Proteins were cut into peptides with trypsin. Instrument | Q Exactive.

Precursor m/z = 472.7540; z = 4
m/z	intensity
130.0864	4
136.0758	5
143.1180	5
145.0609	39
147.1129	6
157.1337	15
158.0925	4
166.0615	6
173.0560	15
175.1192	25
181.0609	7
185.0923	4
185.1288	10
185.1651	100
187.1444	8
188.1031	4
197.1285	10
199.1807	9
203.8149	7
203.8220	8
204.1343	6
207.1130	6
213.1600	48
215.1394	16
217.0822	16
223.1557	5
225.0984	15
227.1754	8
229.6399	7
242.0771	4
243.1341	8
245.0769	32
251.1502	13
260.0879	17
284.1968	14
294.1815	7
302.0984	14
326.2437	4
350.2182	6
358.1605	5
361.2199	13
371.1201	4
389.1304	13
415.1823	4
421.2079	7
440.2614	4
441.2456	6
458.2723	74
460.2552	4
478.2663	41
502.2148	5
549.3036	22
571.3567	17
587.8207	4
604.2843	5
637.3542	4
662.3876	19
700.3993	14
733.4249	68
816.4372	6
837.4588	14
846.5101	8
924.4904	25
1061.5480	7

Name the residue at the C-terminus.
R, that is, arginine.

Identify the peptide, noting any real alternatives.
SGDEILVLHSHELPSVR
Estimated confidence: confident, 99%

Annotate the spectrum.
y(4)+ at 458.27; b(2)+ at 145.06; y(8)+ at 924.49; y(1)+ at 175.12; y(5)+ at 571.36; b(3)+ at 260.09; y(7)+ at 837.46; int(GDE) at 302.10; y(6)+ at 700.40; y(3)+ at 361.22; b(4)+ at 389.13; y(9)+ at 1061.55; y(4)++ at 229.64; int(VLH) at 350.22; y(4)-NH3+ at 441.25; b(5)+ at 502.21; int(DEI) at 358.16; y(11)++ at 637.35; int(GDEI) at 415.18; int(ILV) at 326.24; b(3)-H2O+ at 242.08; y(4)-H2O+ at 440.26; y(10)++ at 587.82; b(4)-H2O+ at 371.12; y(1)-NH3+ at 158.09

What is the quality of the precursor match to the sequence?
m/z (calc) = 472.7535; error = +1.0 ppm.

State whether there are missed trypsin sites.
No site was missed.

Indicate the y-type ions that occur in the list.
y1, y3, y4, y5, y6, y7, y8, y9, y10 and y11.